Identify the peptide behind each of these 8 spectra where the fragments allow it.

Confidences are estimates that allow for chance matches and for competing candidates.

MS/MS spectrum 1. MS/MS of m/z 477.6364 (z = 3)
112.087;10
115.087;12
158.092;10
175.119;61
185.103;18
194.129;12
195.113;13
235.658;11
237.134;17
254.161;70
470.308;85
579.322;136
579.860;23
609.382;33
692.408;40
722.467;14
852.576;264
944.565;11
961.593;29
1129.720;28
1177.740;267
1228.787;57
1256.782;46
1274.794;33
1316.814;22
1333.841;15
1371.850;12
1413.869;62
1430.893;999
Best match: PRPLDLLRPVVR (secure, 99%)
Peak labels: 1430.89 precursor, 1177.74 y10, 852.58 y7, 579.32 b5, 470.31 y4, 254.16 b2, 175.12 y1, 1228.79 a11, 1256.78 b11, 692.41 b6, 609.38 y5-NH3, 961.59 b8, 1316.81 y11-NH3, 237.13 b2-NH3, 1333.84 y11, 722.47 y6-NH3, 235.66 y4 2+, 944.57 b8-NH3, 158.09 y1-NH3, 112.09 R-NH3 immonium

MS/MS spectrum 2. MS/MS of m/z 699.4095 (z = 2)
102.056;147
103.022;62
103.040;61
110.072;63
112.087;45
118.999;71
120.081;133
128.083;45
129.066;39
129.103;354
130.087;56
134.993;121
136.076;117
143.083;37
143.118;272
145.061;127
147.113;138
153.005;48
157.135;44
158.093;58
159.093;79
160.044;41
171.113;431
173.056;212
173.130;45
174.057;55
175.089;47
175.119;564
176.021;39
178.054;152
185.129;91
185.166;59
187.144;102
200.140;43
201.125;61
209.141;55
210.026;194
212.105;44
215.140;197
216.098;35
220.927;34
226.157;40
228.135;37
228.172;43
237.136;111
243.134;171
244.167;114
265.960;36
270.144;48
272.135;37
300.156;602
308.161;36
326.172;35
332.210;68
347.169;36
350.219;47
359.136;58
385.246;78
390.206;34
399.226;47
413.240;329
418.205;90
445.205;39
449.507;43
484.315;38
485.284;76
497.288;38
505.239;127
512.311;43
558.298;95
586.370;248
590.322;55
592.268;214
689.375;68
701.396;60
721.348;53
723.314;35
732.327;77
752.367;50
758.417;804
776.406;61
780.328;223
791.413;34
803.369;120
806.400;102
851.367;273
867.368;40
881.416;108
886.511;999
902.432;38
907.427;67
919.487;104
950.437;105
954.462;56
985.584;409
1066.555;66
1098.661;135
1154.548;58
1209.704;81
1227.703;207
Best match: GIELVKGDLNAIR (secure, 99%)
Peak labels: 886.51 y8, 758.42 y7, 300.16 b3, 175.12 y1, 171.11 b2, 985.58 y9, 413.24 b4, 143.12 a2, 586.37 y5, 173.06 internal GD, 1227.70 y11, 215.14 internal IE-CO, 243.13 internal IE, 102.06 E immonium, 1098.66 y10, 145.06 internal GD-CO, 185.13 internal AI, 1209.70 y11-H2O, 385.25 a4, 701.40 y6, 158.09 y1-NH3, 112.09 R-NH3 immonium, 157.14 internal AI-CO, 228.17 internal VK, 512.31 b5, 200.14 internal LN-CO, 484.32 a5, 228.14 internal LN

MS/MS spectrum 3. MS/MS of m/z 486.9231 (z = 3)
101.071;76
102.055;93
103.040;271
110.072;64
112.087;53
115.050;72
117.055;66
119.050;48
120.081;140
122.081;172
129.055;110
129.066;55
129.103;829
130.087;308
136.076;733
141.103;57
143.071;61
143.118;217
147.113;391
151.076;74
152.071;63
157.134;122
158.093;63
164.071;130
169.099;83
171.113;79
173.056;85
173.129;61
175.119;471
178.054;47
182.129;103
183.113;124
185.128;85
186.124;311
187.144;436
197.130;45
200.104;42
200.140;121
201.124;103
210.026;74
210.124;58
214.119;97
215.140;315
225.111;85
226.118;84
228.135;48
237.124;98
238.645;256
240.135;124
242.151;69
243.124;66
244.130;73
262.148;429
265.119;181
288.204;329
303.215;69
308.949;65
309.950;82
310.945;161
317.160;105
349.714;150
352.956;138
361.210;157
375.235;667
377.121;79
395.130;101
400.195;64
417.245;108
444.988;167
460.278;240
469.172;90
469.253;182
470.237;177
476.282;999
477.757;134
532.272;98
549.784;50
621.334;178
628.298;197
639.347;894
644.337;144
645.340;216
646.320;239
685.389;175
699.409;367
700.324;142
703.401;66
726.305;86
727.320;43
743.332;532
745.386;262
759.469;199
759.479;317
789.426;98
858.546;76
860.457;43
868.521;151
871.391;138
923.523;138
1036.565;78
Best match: [Carbamyl]-AERVEDQKVVDK (favoured, 80%)
Peak labels: 129.10 y1-H2O, 743.33 b6, 147.11 y1, 699.41 y6-NH3, 130.09 y1-NH3, 460.28 y4, 361.21 y3, 349.71 y6-H2O 2+, 871.39 b7, 102.06 E immonium, 726.31 b6-NH3, 101.07 Q immonium, 244.13 y2-H2O, 115.05 b1, 400.20 b3, 112.09 R-NH3 immonium, 549.78 b9 2+

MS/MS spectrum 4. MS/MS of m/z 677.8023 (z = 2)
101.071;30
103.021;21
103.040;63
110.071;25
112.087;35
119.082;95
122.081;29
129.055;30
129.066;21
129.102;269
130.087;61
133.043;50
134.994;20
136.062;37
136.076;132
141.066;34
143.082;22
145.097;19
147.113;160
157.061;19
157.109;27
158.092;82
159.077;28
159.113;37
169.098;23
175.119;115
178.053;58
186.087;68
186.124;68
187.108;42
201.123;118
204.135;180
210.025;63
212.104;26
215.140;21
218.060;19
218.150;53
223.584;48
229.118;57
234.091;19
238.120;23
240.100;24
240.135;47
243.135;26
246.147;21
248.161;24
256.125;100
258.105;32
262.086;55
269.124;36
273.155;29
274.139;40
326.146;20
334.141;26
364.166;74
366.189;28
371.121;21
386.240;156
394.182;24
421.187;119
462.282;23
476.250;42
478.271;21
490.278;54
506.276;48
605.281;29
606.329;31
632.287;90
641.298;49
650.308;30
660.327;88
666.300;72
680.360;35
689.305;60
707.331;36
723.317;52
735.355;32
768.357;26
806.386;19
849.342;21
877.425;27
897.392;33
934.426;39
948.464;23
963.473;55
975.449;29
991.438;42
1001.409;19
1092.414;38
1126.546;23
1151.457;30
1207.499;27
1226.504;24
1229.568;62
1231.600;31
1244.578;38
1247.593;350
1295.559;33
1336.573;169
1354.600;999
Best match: none found

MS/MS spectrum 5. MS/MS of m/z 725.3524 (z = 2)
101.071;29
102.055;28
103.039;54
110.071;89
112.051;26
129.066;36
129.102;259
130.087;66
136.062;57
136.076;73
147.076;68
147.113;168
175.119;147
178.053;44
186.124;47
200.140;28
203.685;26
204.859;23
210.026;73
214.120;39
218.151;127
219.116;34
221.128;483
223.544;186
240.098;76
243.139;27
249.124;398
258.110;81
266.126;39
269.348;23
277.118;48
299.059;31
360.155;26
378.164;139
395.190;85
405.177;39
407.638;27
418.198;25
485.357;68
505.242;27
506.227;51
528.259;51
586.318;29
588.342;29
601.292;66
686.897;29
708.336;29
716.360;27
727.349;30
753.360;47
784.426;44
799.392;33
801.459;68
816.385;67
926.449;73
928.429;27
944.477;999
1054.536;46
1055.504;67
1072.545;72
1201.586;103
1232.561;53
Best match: TFEQPSQREEAK (probable, 85%)
Peak labels: 944.48 y8, 221.13 a2, 249.12 b2, 129.10 y1-H2O, 147.11 y1, 378.16 b3, 218.15 y2, 1201.59 y10, 258.11 internal EQ, 240.10 internal EQ-H2O, 1072.55 y9, 1055.50 y9-NH3, 130.09 y1-NH3, 601.29 y10 2+, 1232.56 b10, 528.26 y9-NH3 2+, 506.23 b4, 277.12 internal FE, 1054.54 y9-H2O, 405.18 internal FEQ, 101.07 Q immonium, 200.14 y2-H2O, 102.06 E immonium, 716.36 precursor-H2O 2+, 360.16 b3-H2O

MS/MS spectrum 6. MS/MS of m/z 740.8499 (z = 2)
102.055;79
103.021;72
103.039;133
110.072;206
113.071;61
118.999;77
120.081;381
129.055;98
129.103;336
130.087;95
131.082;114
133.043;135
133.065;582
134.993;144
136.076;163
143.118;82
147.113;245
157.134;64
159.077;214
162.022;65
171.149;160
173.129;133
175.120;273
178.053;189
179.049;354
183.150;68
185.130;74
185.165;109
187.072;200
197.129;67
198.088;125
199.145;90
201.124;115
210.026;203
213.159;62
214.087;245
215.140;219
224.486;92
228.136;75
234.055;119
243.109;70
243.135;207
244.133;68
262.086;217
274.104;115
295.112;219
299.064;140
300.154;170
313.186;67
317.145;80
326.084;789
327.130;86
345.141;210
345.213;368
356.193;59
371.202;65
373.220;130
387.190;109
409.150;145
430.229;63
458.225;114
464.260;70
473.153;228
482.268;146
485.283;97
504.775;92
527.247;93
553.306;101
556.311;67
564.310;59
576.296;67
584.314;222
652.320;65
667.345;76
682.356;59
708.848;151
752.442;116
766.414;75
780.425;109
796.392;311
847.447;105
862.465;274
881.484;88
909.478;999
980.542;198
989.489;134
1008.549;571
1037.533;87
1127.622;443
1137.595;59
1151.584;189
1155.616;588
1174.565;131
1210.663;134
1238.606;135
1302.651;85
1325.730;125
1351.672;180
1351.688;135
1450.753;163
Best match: IEGQRPVEVFM[Oxidation]C[Carbamidomethyl] (secure, 99%)
Peak labels: 909.48 b8, 326.08 y2, 1155.62 b10, 1008.55 b9, 1127.62 a10, 120.08 F immonium, 179.05 y1, 473.15 y3, 584.31 b5, 215.14 a2, 262.09 y2-CH4SO, 243.14 b2, 300.15 b3, 708.85 precursor-CH4SO 2+, 133.04 C(cam) immonium, 989.49 y8-CH4SO, 1174.57 y10-CH4SO, 752.44 a7, 780.43 b7, 527.25 y8 2+, 504.78 b9 2+, 881.48 a8, 1302.65 b11, 102.06 E immonium, 1137.60 b10-H2O

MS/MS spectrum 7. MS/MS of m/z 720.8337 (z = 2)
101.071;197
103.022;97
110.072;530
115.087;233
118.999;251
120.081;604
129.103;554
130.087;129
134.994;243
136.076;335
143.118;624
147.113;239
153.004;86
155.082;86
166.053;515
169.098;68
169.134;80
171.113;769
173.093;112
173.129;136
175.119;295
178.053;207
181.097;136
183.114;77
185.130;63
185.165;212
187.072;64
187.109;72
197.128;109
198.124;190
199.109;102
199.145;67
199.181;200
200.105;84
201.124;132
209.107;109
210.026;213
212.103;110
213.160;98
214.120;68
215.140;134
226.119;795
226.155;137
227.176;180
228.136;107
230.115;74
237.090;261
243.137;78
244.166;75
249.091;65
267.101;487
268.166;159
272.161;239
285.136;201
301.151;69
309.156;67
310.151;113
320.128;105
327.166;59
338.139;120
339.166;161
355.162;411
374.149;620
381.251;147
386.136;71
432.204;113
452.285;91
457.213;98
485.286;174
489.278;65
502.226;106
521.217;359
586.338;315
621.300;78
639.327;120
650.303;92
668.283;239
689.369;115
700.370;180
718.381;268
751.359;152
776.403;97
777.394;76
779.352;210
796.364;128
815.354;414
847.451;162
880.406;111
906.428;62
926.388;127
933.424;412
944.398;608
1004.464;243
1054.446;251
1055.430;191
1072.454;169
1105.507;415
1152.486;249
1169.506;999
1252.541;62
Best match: GLTPQEFFFHAM[Oxidation] (secure, 99%)
Peak labels: 1169.51 y9, 171.11 b2, 143.12 a2, 374.15 y3, 944.40 y7, 120.08 F immonium, 110.07 H immonium, 166.05 y1, 1105.51 y9-CH4SO, 815.35 y6, 355.16 internal PQE, 521.22 y4, 237.09 y2, 1054.45 y8-H2O, 1152.49 y9-NH3, 272.16 b3, 668.28 y5, 101.07 Q immonium, 1055.43 y8-NH3, 1072.45 y8, 751.36 y6-CH4SO, 796.36 internal PQEFFF, 926.39 y7-H2O, 310.15 y3-CH4SO, 432.20 internal FFH, 173.09 y2-CH4SO, 502.23 internal PQEF, 244.17 a3, 309.16 internal TPQ-H2O, 1252.54 y10-H2O, 327.17 internal TPQ

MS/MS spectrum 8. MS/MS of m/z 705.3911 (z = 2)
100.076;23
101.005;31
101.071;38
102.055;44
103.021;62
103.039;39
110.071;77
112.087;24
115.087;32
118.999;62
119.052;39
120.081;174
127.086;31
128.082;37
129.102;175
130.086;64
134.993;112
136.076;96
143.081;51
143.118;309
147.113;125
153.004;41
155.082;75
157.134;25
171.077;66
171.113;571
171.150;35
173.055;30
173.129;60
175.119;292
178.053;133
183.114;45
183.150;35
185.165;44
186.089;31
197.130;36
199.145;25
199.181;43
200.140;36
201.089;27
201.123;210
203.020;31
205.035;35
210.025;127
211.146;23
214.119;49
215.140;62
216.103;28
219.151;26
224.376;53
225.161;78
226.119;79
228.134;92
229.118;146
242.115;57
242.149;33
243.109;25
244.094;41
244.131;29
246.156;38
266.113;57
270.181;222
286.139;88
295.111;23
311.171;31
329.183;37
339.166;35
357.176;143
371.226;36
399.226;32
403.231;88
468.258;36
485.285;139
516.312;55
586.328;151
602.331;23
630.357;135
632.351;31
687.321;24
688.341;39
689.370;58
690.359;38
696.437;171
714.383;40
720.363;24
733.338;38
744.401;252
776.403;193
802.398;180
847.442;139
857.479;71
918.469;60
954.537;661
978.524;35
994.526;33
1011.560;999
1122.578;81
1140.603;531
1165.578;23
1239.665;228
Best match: AVVEGPLNNLVER (secure, 99%)
Peak labels: 1011.56 y9, 954.54 y8, 171.11 b2, 1140.60 y10, 143.12 a2, 175.12 y1, 744.40 y6, 1239.67 y11, 270.18 b3, 201.12 internal VE-CO, 229.12 internal VE, 630.36 y5, 228.13 internal LN, 403.23 y3, 286.14 internal VEG, 155.08 internal GP, 857.48 y7, 516.31 y4, 102.06 E immonium, 200.14 internal LN-CO, 183.15 internal PL-CO, 171.15 internal VV-CO, 994.53 y9-NH3, 399.23 b4, 127.09 internal GP-CO, 199.15 internal VV, 112.09 R-NH3 immonium, 211.15 internal PL

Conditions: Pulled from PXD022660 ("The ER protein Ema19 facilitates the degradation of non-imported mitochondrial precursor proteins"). The study's record names Chlamydomonas reinhardtii and Saccharomyces cerevisiae. The study asks how the ER membrane protein Ema19 affects the fate of mitochondrial precursor proteins that fail to be imported in yeast. Yeast grown in full glucose medium, glass-bead lysis, GFP-Trap pull-down, on-bead trypsin digest, C18 stage tips; 30 cm C18 column, 90 min gradient, Q Exactive HF, data-dependent top15 HCD. The protein sample was treated with trypsin for digestion. Measurements were performed with Q Exactive HF as the instrument. Charge deconvolution was applied to those fragments whose charge was readable.